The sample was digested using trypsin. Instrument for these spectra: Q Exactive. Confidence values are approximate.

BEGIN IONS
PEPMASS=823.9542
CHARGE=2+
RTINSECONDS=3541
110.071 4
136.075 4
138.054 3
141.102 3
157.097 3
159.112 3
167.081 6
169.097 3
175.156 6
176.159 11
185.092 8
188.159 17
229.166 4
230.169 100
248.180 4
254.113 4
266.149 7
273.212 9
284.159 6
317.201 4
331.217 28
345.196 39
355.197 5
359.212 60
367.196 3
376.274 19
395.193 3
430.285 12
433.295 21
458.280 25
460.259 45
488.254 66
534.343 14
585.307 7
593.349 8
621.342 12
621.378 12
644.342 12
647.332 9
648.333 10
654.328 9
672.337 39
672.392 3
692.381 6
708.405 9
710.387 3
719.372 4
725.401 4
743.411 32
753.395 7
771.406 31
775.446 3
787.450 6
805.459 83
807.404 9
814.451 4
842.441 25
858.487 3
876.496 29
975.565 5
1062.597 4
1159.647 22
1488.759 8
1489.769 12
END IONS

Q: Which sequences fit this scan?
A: (+229.16)-EEPSVAPSSTGK(+229.16)
Confidence in the match: very high

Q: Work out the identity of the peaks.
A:
141.102 internal AP-CO
157.097 internal PS-CO
167.081 internal PS-H2O
169.097 internal AP
185.092 internal PS
230.169 intact tag
266.149 internal PSV-H2O
284.159 internal PSV
331.217 a1
355.197 internal PSVA
359.212 b1
376.274 y1
433.295 y2
460.259 a2
488.254 b2
534.343 y3
585.307 b3
621.378 y4
644.342 a4
654.328 b4-H2O
672.337 b4
708.405 y5
743.411 a5
753.395 b5-H2O
771.406 b5
787.450 y6-H2O
805.459 y6
814.451 a6
842.441 b6
858.487 y7-H2O
876.496 y7
975.565 y8
1062.597 y9
1159.647 y10

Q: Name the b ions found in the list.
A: b1, b2, b3, b4, b5 and b6.

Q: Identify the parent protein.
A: NADH dehydrogenase [ubiquinone] 1 alpha subcomplex assembly factor 2 (NDUFAF2, Q8N183), residues 141 to 152.